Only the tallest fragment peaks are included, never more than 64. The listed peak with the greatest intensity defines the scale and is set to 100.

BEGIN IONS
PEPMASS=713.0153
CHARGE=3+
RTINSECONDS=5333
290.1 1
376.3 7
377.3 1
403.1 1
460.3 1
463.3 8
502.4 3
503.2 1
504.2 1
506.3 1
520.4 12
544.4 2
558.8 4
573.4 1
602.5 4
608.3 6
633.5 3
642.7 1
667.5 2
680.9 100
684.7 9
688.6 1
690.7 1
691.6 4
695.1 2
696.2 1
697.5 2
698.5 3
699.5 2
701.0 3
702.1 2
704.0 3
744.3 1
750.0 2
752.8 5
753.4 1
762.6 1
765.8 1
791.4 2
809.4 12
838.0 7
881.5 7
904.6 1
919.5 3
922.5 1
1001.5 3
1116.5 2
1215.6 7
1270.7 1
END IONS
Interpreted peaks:
* 376.3 = y1
* 463.3 = y2
* 520.4 = y3
* 633.5 = y4
* 1001.5 = b7
* 1116.5 = b8
* 558.8 = b8++
* 1215.6 = b9
* 608.3 = b9++
* 752.8 = b11++
* 809.4 = b12++
* 838.0 = b13++
* 881.5 = b14++
* 377.3 = y1 M+1
Candidates, best first:
1. (+229.16)-C(+57.02)GDNDPIDVC(+57.02)EIGSK(+229.16)	99%
Modifications: a TMT 6/10/11-plex tag on the N-terminus, carbamidomethylation on C1, carbamidomethylation on C10 and a TMT 6/10/11-plex tag on K15; Formula: C82[13C]8H147N21[15N]2O32S2; Monoisotopic mass: 2136.0233 Da; Share of listed intensity explained: 33%; Backbone bonds with an ion: 7 of 14; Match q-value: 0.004; Protein: Inorganic pyrophosphatase (PPA1, Q15181); Neutral mass: 2136.024 Da; Residues the ladder does not order: C1-I7, C10-E11

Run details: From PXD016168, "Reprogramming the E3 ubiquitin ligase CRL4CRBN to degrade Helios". The sample was prepared from Homo sapiens. The enzyme used for digestion was trypsin. Fragment spectra were generated by CID and measured on Orbitrap Fusion Lumos. The fragment scans are low resolution (about ±0.5 m/z).